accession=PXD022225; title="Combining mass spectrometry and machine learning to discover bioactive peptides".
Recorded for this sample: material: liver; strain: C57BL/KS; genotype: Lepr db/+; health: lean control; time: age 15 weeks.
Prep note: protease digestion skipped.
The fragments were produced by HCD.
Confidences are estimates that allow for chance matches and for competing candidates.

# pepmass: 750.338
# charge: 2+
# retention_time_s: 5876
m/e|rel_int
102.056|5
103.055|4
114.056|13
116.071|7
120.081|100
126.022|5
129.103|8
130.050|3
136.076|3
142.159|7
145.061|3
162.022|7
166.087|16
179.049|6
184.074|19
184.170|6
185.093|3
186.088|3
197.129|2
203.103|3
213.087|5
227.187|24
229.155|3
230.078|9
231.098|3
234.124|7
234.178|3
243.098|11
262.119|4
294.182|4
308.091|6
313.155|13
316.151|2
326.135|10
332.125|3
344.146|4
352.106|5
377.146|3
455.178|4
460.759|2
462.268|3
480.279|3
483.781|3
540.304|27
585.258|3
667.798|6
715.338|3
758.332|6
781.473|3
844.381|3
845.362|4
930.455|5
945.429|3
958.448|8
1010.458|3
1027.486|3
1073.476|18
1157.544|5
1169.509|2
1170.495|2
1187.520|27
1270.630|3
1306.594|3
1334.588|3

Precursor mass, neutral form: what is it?
Applying (m/z − 1.00728) × 2 yields 1498.661 Da.

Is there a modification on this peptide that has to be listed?
Yes. Reportable: acetylation on the N-terminus.

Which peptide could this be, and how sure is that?
(+42.01)-AETEERSLDNFF
Estimated confidence: firm

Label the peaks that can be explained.
102.056 (immonium E); 114.056 (b1); 120.081 (immonium F); 166.087 (y1); 203.103 (int(ET-CO)); 213.087 (int(ET-H2O)); 230.078 (int(DN)); 231.098 (int(ET)); 234.124 (int(NF-CO)); 243.098 (b2); 262.119 (int(NF)); 313.155 (y2); 316.151 (a3); 326.135 (b3-H2O); 344.146 (b3); 377.146 (int(DNF)); 455.178 (b4-H2O); 585.258 (b10-H2O++); 667.798 (b11++); 758.332 (b6); 845.362 (b7); 930.455 (a8); 958.448 (b8); 1010.458 (y8-NH3); 1027.486 (y8); 1073.476 (b9); 1169.509 (b10-H2O); 1170.495 (b10-NH3); 1187.520 (b10); 1306.594 (a11); 1334.588 (b11)

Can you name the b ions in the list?
b1, b2, b3, b6, b7, b8, b9, b10 and b11.

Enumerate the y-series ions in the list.
y1, y2 and y8.